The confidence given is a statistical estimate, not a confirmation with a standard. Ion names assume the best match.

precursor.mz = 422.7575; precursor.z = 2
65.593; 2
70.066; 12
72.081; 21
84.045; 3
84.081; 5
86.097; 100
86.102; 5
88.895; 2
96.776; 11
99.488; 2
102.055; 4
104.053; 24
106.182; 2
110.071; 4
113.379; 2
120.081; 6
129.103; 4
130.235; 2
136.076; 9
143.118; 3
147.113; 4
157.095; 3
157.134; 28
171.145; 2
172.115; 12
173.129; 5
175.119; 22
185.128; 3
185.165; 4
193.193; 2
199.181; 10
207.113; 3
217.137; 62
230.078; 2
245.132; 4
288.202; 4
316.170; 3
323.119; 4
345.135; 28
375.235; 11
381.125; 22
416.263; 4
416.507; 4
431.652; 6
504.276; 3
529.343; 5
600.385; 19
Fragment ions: 86.097 is Imm-L/I, 217.137 is a2, 157.134 is internal IA-28, 104.053 is Imm-M, 175.119 is y1, 600.385 is y5, 529.343 is y4, 245.132 is b2, 416.263 is y3, 84.045 is Imm-Q-17, 185.128 is internal IA, 316.170 is b3
Rank 1: MIALIQR
Confidence: probable
Molecular formula: C37H69N11O9S
Bonds covered: 4 of 6
Neutral mass: 843.500 Da

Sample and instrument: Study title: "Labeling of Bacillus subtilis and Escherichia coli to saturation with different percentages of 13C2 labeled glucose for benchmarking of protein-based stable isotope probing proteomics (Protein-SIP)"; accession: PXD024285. Species listed for the study: Escherichia coli and Bacillus subtilis subsp. subtilis 6051-HGW. Sample details: strain: K12; material: cells; medium: M9 minimal medium with glucose; treatment: glucose-2-13C labeling; dose: 0% 13C2 glucose (natural abundance). Proteins were proteolysed with trypsin. The mass spectrometer used was Q Exactive Plus, with HCD as the fragmentation method.